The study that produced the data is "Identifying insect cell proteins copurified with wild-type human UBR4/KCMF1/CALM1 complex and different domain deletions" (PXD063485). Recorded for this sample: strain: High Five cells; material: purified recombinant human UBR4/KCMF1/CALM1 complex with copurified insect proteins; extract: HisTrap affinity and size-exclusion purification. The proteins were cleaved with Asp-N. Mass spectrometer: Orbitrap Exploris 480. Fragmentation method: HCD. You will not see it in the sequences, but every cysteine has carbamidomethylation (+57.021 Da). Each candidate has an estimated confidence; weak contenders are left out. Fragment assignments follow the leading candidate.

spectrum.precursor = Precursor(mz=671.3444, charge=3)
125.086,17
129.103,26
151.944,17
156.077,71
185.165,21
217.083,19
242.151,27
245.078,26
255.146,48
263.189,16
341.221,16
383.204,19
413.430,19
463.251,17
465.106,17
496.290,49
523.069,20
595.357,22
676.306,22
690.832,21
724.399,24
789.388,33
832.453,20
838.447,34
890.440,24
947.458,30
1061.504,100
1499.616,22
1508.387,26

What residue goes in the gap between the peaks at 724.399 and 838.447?
The separation is 114.048, consistent with asparagine (N) at residue mass 114.043.

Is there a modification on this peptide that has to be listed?
No, nothing to report.

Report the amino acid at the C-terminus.
Histidine, symbol H.

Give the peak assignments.
156.077 y1, 217.083 a2, 242.151 internal QL, 245.078 b2, 255.146 y2, 341.221 internal VLQ, 383.204 y3, 496.290 y4, 595.357 y5, 676.306 b5, 724.399 y6, 789.388 b6, 838.447 y7, 890.440 b7, 947.458 b8, 1061.504 b9

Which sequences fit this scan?
1) DEFRQLTGNINEVLQVH - 0.99

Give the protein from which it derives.
Uncharacterized protein LOC113501504 isoform X1 (LOC113501504, A0A7E5WE84), residues 120 to 136.

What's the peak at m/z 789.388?
Ion b6 is the peak at m/z 789.388: the first 6 residues (DEFRQL), charge 1+.